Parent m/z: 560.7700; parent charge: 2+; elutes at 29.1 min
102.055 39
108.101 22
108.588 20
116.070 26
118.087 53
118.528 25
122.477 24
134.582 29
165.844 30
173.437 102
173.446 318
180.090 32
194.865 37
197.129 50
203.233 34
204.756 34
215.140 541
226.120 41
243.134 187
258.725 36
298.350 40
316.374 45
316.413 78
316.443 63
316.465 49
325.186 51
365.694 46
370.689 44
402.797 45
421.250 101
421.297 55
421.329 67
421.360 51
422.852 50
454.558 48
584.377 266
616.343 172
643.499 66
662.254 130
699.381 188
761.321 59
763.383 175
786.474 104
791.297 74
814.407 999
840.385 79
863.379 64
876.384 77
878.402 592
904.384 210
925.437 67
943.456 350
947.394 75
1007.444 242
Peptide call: LEDM[Oxidation]NREVV [0.99]
Modified residues: oxidation on M4 | Formula: C45H77N13O18S | Theoretical neutral mass: 1119.5230 Da | Share of listed intensity explained: 55% | Bond coverage: 6 of 8 | Protein's organism: Homo sapiens | Neutral mass: 1119.525 Da
Annotation:
| m/z | ion |
|---|---|
| 118.087 | y1 |
| 616.343 | y5 |
| 763.383 | y6 |
| 878.402 | y7 |
| 1007.444 | y8 |
| 243.134 | b2 |
| 904.384 | b7 |
| 699.381 | y6-CH4SO |
| 814.407 | y7-CH4SO |
| 840.385 | b7-CH4SO |
| 215.140 | a2 |
| 876.384 | a7 |
| 102.055 | imm. E |

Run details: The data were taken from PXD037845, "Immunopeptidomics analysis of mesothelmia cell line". This one is from Homo sapiens. Digestion: none; peptides measured without protease treatment. Acquired on Orbitrap Fusion.